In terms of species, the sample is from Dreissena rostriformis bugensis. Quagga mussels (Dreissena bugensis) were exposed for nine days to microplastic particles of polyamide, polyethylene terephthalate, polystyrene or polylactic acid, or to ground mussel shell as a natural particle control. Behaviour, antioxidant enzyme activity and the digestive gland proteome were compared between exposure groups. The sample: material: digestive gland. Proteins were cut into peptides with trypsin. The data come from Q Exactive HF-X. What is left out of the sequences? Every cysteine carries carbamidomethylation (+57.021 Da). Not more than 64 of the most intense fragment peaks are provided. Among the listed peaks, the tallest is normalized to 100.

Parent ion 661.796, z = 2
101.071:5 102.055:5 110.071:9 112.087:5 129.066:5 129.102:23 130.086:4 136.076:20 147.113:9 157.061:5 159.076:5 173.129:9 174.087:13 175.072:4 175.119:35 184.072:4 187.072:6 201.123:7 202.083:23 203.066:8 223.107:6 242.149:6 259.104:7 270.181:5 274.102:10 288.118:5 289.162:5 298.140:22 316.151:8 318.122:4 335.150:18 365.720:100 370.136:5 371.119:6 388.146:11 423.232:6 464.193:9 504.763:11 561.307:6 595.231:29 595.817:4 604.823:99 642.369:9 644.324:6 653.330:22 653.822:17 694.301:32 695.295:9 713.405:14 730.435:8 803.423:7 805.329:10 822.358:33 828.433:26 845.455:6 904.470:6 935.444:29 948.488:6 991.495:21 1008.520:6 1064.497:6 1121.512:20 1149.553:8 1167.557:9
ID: NSGELQVMECR
P(correct): 0.99
Modifications: only the fixed ones
Elemental formula: C51H87N17O20S2
Calculated monoisotopic mass: 1321.5755 Da
Matched intensity: 36%
Protein match: C2 domain-containing protein (DPMN_004836, A0A9D4MSB7)
Observed mass: 1321.577 Da
Stretches of unproven order: N1-S2
Matched peaks: 101.07 immonium Q, 102.06 immonium E, 112.09 immonium R-NH3, 174.09 a2, 175.12 y1, 184.07 b2-H2O, 202.08 b2, 259.10 b3, 274.10 SGE internal, 318.12 y2-NH3, 335.15 y2, 370.14 b4-H2O, 371.12 b4-NH3, 388.15 b4, 464.19 y3, 595.23 y4, 694.30 y5, 805.33 y6-NH3, 822.36 y6, 935.44 y7, 1064.50 y8, 1121.51 y9